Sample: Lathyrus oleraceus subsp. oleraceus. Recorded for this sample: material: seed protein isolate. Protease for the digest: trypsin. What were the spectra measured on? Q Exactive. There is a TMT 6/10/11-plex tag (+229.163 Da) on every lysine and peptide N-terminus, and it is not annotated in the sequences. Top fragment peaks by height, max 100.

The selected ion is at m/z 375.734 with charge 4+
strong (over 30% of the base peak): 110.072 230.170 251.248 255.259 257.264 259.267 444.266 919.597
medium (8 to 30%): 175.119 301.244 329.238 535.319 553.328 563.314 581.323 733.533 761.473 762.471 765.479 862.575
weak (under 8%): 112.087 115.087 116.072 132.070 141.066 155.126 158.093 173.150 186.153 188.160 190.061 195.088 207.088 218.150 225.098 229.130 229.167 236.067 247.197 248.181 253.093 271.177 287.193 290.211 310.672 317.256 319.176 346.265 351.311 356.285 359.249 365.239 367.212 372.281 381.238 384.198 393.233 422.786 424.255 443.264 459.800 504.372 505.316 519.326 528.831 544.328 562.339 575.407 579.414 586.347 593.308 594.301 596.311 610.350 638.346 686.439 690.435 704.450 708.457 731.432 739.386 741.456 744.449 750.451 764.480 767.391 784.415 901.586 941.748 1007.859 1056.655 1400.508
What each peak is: 733.533 -> y2, 862.575 -> y3, 919.597 -> y4, 1056.655 -> y5, 528.831 -> y5(2+), 586.347 -> y6(2+), 329.238 -> b1, 444.266 -> b2, 581.323 -> b3, 638.346 -> b4, 767.391 -> b5, 384.198 -> b5(2+), 359.249 -> y1-17, 422.786 -> y3-18(2+), 901.586 -> y4-18, 563.314 -> b3-18, 310.672 -> b4-18(2+), 301.244 -> a1, 553.328 -> a3, 610.350 -> a4, 195.088 -> internal HG, 225.098 -> internal DH-28, 253.093 -> internal DH, 544.328 -> internal GEK, 110.072 -> imm H, 230.170 -> tag ion
Assignment: VDHGEKK, very strong
Molecular formula: C58[13C]12H117N14[15N]3O18; Theoretical neutral mass: 1498.9076 Da; Explained intensity: 49%; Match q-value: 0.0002; Measured neutral mass: 1498.907 Da; Residues the ladder does not order: none